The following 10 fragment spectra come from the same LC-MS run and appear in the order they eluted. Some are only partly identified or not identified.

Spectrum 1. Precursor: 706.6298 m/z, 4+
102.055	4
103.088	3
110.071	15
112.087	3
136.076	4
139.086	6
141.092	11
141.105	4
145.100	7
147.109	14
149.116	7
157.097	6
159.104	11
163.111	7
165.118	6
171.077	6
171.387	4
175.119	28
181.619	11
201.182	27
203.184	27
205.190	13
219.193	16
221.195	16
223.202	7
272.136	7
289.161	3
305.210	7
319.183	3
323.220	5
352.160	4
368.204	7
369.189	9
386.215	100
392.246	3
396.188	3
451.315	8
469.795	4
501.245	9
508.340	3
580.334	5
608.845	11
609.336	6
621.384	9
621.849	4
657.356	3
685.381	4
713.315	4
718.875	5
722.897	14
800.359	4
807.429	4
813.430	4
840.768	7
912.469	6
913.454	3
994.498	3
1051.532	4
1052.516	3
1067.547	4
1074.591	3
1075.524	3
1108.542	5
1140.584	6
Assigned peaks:
175.119	y1 +R
289.161	y2 +N
386.215	y3 +P
501.245	y4 +D
713.315	y6 +PD
800.359	y7 +S
392.246	b1 +(+304.21)-S
580.334	b5^2+
722.897	b7^2+ +LD(+57.02)
813.430	b13^3+
272.136	y2-NH3
368.204	y3-H2O
369.189	y3-NH3
112.087	imm. R-NH3
136.076	imm. Y
Matches:
1. (+304.21)-SGK(+304.21)YDLD(+57.02)FK(+304.21)SPDDPNR - 35%
2. (+304.21)-SGK(+304.21)YD(+57.02)LDFK(+304.21)SPDDPNR - 35%
The fragments leave the site open.

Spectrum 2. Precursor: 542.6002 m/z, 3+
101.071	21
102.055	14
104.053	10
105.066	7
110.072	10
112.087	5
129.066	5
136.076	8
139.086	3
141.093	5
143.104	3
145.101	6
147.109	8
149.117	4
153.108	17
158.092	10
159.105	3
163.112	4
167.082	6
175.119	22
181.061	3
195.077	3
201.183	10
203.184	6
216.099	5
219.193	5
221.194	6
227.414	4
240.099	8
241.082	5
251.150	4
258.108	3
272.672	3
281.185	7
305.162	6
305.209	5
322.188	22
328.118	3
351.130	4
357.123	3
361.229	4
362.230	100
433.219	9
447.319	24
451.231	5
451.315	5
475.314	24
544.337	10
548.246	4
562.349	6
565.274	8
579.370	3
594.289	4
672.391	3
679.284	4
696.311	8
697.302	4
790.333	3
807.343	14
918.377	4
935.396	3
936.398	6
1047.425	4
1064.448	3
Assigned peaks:
175.119	y1 +R
322.188	y2 +F
451.231	y3 +E
565.274	y4 +N
696.311	y5 +M
807.343	y6 +Q(-17.03)
936.398	y7 +E
1064.448	y8 +Q
362.230	b1 +(+304.21)-G
475.314	b2 +I
562.349	b3 +S
158.092	y1-NH3
305.162	y2-NH3
433.219	y3-H2O
548.246	y4-NH3
679.284	y5-NH3
790.333	y6-NH3
918.377	y7-H2O
1047.425	y8-NH3
544.337	b3-H2O
672.391	b4-H2O
447.319	a2
216.099	int SQ
240.099	int QE-H2O
241.082	int EQ(-17.03)
258.108	int QE
357.123	int Q(-17.03)MN
101.071	imm. Q
102.055	imm. E
104.053	imm. M
112.087	imm. R-NH3
Matches:
1. (+304.21)-GISQEQ(-17.03)MNEFR - 75%

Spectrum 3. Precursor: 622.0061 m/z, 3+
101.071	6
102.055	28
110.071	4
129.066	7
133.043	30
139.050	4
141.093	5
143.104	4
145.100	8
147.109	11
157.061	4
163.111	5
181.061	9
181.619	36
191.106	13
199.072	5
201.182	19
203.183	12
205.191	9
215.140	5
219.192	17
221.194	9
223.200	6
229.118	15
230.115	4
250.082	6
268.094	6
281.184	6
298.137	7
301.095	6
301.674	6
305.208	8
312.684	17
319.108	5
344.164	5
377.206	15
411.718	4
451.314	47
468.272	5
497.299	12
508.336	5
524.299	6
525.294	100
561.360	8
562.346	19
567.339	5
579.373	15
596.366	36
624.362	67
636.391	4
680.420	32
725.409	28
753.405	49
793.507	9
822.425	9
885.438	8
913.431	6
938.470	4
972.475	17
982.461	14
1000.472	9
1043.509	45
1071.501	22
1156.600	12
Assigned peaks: none
Matches: unassigned

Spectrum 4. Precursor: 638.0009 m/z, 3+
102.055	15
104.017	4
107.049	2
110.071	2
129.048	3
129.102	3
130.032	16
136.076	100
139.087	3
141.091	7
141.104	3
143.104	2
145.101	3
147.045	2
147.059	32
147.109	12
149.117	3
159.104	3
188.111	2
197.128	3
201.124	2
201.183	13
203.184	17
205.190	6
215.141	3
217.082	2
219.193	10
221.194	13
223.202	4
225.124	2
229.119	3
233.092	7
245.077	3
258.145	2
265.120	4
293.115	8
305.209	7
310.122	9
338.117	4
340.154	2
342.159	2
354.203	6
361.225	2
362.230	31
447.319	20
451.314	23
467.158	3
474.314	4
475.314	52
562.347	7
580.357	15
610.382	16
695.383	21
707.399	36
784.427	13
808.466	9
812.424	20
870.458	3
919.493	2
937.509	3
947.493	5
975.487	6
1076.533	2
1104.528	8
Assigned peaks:
451.314	y1 +K(+304.21)
580.357	y2 +E
695.383	y3 +D
808.466	y4 +L
937.509	y5 +E
362.230	b1 +(+304.21)-G
475.314	b2 +L
812.424	b4 +YC(+71.04)
975.487	b5 +Y
1104.528	b6 +E
562.347	y2-H2O
919.493	y5-H2O
447.319	a2
610.382	a3
784.427	a4
947.493	a5
1076.533	a6
201.124	int LD-CO
217.082	int DE-CO
229.119	int LD
245.077	int DE
310.122	int YC(+71.04)-CO
338.117	int YC(+71.04)
467.158	int C(+71.04)YE
102.055	imm. E
136.076	imm. Y
305.209	cleaved tag
Matches:
1. (+304.21)-GLYC(+71.04)YELDEK(+304.21) - 75%

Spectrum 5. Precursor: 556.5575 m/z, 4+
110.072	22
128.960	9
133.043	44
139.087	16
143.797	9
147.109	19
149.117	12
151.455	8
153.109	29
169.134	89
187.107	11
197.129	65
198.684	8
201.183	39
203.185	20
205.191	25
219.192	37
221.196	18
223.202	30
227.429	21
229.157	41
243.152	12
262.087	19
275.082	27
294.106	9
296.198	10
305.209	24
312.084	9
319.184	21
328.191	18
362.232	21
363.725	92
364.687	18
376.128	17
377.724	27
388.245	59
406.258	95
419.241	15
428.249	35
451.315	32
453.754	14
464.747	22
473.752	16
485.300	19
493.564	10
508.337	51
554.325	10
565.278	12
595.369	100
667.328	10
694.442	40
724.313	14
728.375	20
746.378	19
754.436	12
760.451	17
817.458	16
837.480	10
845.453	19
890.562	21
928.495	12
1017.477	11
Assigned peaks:
451.315	y1 +K(+304.21)
508.337	y2 +G
595.369	y3 +S
694.442	y4 +V
890.562	y6 +PV
406.258	b1 +(+304.21)-T
746.378	b4 +PC(+57.02)T(-18.01)
845.453	b5 +V
388.245	y5-H2O^2+
485.300	b2-H2O
728.375	b4-H2O
928.495	b6-H2O
296.198	int PVV
376.128	int TC(+57.02)N
133.043	imm. C(cam)
305.209	cleaved tag
Matches:
1. (+304.21)-TPC(+57.02)T(-18.01)VTC(+57.02)NIPVVSGK(+304.21) - 50%
2. (+304.21)-T(-18.01)PC(+57.02)TVTC(+57.02)NIPVVSGK(+304.21) - 35%
The fragments leave the site open.

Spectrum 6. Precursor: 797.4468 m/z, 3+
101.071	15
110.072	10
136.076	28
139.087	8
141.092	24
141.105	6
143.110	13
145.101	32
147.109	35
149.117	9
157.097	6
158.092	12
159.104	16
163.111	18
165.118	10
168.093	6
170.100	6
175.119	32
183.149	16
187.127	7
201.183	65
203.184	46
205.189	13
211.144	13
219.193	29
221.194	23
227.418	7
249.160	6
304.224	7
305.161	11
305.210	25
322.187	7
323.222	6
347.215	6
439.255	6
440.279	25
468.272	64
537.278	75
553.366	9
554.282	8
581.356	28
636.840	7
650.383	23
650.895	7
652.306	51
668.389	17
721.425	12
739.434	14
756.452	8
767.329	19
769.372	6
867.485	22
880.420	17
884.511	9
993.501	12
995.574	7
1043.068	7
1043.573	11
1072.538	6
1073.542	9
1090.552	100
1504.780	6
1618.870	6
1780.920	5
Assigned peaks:
175.119	y1 +R
322.187	y2 +F
537.278	y4 +SQ
652.306	y5 +D
767.329	y6 +D
880.420	y7 +L
993.501	y8 +L
1090.552	y9 +P
468.272	b1 +(+304.21)-Y
581.356	b2 +L
668.389	b3 +S
739.434	b4 +A
867.485	b5 +Q
158.092	y1-NH3
305.161	y2-NH3
1072.538	y9-H2O
1073.542	y9-NH3
650.383	b3-H2O
721.425	b4-H2O
440.279	a1
553.366	a2
183.149	int PL-CO
211.144	int PL
439.255	int PLLD
554.282	int PLLDD
101.071	imm. Q
136.076	imm. Y
305.210	cleaved tag
Matches:
1. (+304.21)-YLSAQK(+304.21)PLLDDSQFR at M+1 - 99%

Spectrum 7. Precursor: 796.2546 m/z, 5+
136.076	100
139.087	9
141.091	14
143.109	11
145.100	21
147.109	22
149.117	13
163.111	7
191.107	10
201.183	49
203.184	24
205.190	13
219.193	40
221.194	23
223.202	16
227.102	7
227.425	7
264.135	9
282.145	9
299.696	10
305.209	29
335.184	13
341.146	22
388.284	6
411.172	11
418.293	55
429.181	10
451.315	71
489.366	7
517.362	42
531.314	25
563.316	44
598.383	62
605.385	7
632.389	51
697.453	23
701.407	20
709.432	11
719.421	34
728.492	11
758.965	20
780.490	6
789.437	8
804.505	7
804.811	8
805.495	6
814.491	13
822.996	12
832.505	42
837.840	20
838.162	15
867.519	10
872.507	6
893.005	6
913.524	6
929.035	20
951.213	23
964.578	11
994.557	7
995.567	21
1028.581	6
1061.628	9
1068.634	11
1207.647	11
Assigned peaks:
451.315	y1 +K(+304.21)
598.383	y2 +F
299.696	y2^2+
697.453	y3 +V
1028.581	y6 +PSM(+15.99)
563.316	y7^2+ +P
994.557	y19^3+
418.293	b1 +(+304.21)-L
517.362	b2 +V
632.389	b3 +N(+0.98)
719.421	b4 +S
832.505	b5 +L
995.567	b6 +Y
1207.647	b8 +PD
804.811	b14^3+
837.840	b15^3+ +V
951.213	b18^3+ +PEN
780.490	y4-CH4SO
867.519	y5-CH4SO
964.578	y6-CH4SO
1061.628	y7-CH4SO
531.314	y7-CH4SO^2+
701.407	b4-H2O
814.491	b5-H2O
489.366	a2
804.505	a5
227.102	int PE
264.135	int PPS-H2O
282.145	int PPS
341.146	int PEN
429.181	int PPSM(+15.99)
728.492	int PVK(+304.21)V
789.437	int PDGSK(+304.21)
136.076	imm. Y
305.209	cleaved tag
Matches:
1. (+304.21)-LVN(+0.98)SLYPDGSK(+304.21)PVK(+304.21)VPENPPSM(+15.99)VFK(+304.21) at M+1 - 80%

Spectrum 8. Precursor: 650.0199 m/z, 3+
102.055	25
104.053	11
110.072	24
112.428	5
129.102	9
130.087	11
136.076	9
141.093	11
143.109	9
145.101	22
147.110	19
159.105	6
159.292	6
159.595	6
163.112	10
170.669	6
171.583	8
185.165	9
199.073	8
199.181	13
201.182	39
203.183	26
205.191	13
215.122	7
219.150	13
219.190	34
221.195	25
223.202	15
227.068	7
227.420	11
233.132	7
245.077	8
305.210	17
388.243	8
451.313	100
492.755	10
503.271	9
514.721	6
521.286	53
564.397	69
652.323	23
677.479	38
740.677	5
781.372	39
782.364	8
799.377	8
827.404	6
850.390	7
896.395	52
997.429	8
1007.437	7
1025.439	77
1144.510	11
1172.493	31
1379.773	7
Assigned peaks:
451.313	y1 +K(+304.21)
564.397	y2 +I
677.479	y3 +I
521.286	b2 +(+304.21)-TD
652.323	b3 +M
781.372	b4 +E
896.395	b5 +N(+0.98)
1025.439	b6 +E
1172.493	b7 +F
503.271	b2-H2O
1007.437	b6-H2O
1144.510	a7
245.077	int EN(+0.98)
102.055	imm. E
104.053	imm. M
305.210	cleaved tag
Matches:
1. (+304.21)-TDMEN(+0.98)EFVIIK(+304.21) - 99%

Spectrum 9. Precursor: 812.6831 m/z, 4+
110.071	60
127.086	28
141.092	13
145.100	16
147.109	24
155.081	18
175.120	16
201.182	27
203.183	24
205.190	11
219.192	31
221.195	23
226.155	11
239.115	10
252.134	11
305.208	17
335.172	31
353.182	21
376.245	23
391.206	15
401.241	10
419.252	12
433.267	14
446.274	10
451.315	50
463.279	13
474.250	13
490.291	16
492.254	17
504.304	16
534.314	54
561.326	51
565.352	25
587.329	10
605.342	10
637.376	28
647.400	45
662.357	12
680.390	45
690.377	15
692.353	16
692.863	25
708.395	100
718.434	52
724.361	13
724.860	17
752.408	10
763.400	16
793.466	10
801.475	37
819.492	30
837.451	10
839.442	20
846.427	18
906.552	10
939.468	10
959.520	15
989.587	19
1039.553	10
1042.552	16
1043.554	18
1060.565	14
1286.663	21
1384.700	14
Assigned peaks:
451.315	y1 +K(+304.21)
637.376	y3 +GE
752.408	y4 +N(+0.98)
839.442	y5 +S
1039.553	y7 +SI
692.353	y17^3+
419.252	b1 +(+304.21)-N
490.291	b2 +A
561.326	b3 +A
708.395	b4 +F
959.520	b7 +PPG
1060.565	b8 +T
690.377	b4-H2O
1042.552	b8-H2O
1043.554	b8-NH3
252.134	int PPG
353.182	int PPGT
110.071	imm. H
305.208	cleaved tag
Matches:
1. (+304.21)-NAAFPPGTIVVAPSGWTTHSISN(+0.98)GEK(+304.21) - 90%

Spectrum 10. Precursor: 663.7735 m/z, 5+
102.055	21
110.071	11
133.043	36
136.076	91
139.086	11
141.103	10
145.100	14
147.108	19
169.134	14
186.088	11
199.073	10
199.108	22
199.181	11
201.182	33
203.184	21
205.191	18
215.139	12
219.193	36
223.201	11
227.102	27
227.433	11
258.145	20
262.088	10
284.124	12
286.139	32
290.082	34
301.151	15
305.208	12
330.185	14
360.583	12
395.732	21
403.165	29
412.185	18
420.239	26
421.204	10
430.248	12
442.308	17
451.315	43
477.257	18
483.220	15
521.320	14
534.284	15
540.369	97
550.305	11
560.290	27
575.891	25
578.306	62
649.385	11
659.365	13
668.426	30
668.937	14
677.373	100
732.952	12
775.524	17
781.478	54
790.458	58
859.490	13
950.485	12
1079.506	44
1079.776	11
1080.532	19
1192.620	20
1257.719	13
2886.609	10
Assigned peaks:
451.315	y1 +K(+304.21)
442.308	y2^2+ +K(+304.21)
540.369	y4^2+ +PV
360.583	y4^3+
575.891	y5^2+ +A
668.426	y7^2+ +GQ
732.952	y8^2+ +E
781.478	y9^2+ +P
521.320	y9^3+
420.239	b1 +(+304.21)-D
477.257	b2 +G
578.306	b3 +T
677.373	b4 +V
790.458	b5 +L
950.485	b6 +C(+57.02)
1192.620	b8 +EL
560.290	b3-H2O
659.365	b4-H2O
550.305	a3
186.088	int GQ
199.108	int PE-CO
227.102	int PE
258.145	int GTV
284.124	int PEG
286.139	int IN(+0.98)G
403.165	int LC(+57.02)E
483.220	int PEGQA
102.055	imm. E
133.043	imm. C(cam)
136.076	imm. Y
Matches:
1. (+304.21)-DGTVLC(+57.02)ELIN(+0.98)GLYPEGQAPVK(+304.21)K(+304.21) - 75%
2. (+304.21)-DGTVLC(+57.02)ELINGLYPEGQAPVK(+304.21)K(+304.21) at M+1 - 10%
Either deamidation, or the instrument picked a heavier isotope.

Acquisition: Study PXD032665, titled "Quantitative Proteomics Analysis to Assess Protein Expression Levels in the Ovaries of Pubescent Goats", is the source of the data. Sample from Capra hircus. Experimental condition: strain: Anhui white goat; material: ovary; itraq mix: prepubertal and pubertal ovaries. Digest: trypsin. Measured on Q Exactive HF.